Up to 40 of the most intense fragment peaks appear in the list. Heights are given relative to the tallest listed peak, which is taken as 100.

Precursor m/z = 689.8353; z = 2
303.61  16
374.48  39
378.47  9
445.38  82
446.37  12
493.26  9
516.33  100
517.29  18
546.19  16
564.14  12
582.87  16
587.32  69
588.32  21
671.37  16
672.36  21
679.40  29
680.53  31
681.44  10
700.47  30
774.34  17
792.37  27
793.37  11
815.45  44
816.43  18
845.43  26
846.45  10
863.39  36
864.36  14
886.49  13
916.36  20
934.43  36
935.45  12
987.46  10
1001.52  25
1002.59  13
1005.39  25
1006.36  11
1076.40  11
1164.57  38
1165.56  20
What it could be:
* TLM[+31.9898]DADLAAAAQR, 0.90
Formula: C55H95N17O22S | Precursor mass error: +0.2 ppm | Backbone bonds with an ion: 10 of 12 | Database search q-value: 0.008 | Species: Synechocystis sp. | Observed mass: 1377.656 Da | Residues the ladder does not order: T1-L2, Q12-R13
Ion assignments: 445.38 -> y4, 446.37 -> y4+i, 493.26 -> b4, 516.33 -> y5, 517.29 -> y5+i, 546.19 -> b5-18, 564.14 -> b5, 582.87 -> y11(2+), 587.32 -> y6, 588.32 -> y6+i, 679.40 -> b6, 680.53 -> p-18(2+), 700.47 -> y7, 774.34 -> b7-18, 792.37 -> b7, 793.37 -> b7+i, 815.45 -> y8, 816.43 -> y8+i, 845.43 -> b8-18, 846.45 -> b8-18+i, 863.39 -> b8, 864.36 -> b8+i, 886.49 -> y9, 916.36 -> b9-18, 934.43 -> b9, 935.45 -> b9+i, 987.46 -> b10-18, 1001.52 -> y10, 1002.59 -> y10+i, 1005.39 -> b10, 1006.36 -> b10+i, 1076.40 -> b11, 1164.57 -> y11, 1165.56 -> y11+i

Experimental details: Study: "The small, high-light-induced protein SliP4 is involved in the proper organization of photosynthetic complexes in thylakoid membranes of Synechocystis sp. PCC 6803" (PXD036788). The sample originates from Synechocystis sp. PCC 6803. Digestion enzyme: trypsin. The experiment used LTQ Orbitrap Velos as its mass spectrometer. Fragment m/z values are accurate only to about 0.5.